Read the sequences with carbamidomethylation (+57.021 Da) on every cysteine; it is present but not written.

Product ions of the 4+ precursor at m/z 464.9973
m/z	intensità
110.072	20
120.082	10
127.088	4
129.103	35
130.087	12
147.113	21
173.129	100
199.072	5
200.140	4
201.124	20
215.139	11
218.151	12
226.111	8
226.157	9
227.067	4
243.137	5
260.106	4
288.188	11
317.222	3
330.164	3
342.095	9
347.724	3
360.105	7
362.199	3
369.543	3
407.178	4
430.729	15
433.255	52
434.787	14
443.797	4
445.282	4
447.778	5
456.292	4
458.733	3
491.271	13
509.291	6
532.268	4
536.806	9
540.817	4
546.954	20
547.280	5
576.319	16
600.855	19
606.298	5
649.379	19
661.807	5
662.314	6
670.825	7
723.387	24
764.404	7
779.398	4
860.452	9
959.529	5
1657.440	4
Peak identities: Imm-H (110.072), Imm-F (120.082), y1-H2O (129.103), y1-NH3 (130.087), y1 (147.113), a2 (173.129), y2-H2O (200.140), b2 (201.124), internal LE-CO (215.139), y2 (218.151), internal PK (226.157), internal LE (243.137), internal MQ (260.106), y3 (317.222), b3 (330.164), internal EDD-H2O (342.095), internal EDD (360.105), y6++ (362.199), internal FMQ (407.178), y7++ (430.729), y11+++ (433.255), y4 (445.282), y9++ (536.806), b14+++ (547.280), y5 (576.319), y10++ (600.855), y11++ (649.379), y6 (723.387), y13++ (764.404), y7 (860.452), y8 (959.529)
Ranking:
1) SLEDDPKLVHFMQVAK | 99%
Elemental formula: C83H133N21O25S
Calculated monoisotopic mass: 1855.9502 Da
Error: +5.3 ppm
Precursor neutral mass: 1855.960 Da

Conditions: Species listed for the study: Anolis carolinensis and Pogona vitticeps. The study tests whether genes linked to claws (hair keratin homologs and epidermal differentiation complex genes EDYM1 and EDCCs) are expressed as proteins in lizard claws. Claws or claw-bearing toes and skin of the green anole and bearded dragon were compared by shotgun proteomics. The sample: material: back skin. The enzyme used for digestion was trypsin. MS2 spectra: HCD, acquired on Orbitrap Exploris 480.